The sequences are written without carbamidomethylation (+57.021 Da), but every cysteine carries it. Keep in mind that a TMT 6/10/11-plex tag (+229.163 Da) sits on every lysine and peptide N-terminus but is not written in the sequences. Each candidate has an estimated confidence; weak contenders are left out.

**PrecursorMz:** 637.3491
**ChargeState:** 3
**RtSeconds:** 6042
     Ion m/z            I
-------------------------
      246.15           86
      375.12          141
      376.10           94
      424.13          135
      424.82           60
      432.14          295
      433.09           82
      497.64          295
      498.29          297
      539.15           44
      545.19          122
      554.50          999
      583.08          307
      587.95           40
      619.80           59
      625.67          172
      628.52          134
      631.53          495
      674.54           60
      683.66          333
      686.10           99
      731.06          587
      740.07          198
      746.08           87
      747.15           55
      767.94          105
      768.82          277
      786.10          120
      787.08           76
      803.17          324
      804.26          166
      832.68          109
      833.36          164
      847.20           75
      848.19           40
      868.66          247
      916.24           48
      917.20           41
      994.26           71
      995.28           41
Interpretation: SAFLQAFLGNSLGEAR
Match confidence: confident, 99%
PTMs: only the fixed ones | Formula: C83[13C]4H137N22[15N]O25 | Cleavages seen: 9 of 15 | Order not fixed by the main ion series: S1-A6, N10-S11
Fragment assignments: 246.15 (y2) | 375.12 (y3) | 424.13 (b6(2+)) | 432.14 (y4) | 433.09 (y4 iso1) | 497.64 (b7(2+)) | 545.19 (y5) | 554.50 (b8(2+)) | 583.08 (b9(2+)) | 683.66 (b11(2+)) | 731.06 (b12-18(2+)) | 740.07 (b12(2+)) | 768.82 (b13(2+)) | 803.17 (y8) | 804.26 (y8 iso1) | 833.36 (b14(2+)) | 868.66 (b15(2+)) | 916.24 (y9)

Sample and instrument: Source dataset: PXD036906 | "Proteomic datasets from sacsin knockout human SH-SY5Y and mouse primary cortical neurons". The sample was prepared from Mus musculus. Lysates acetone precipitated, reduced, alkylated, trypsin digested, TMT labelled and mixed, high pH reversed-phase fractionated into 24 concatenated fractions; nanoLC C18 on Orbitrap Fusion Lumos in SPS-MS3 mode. Enzyme used for proteolysis: trypsin. Note that fragmentation was by CID. Low-resolution MS/MS; allow 0.5 m/z on fragment masses.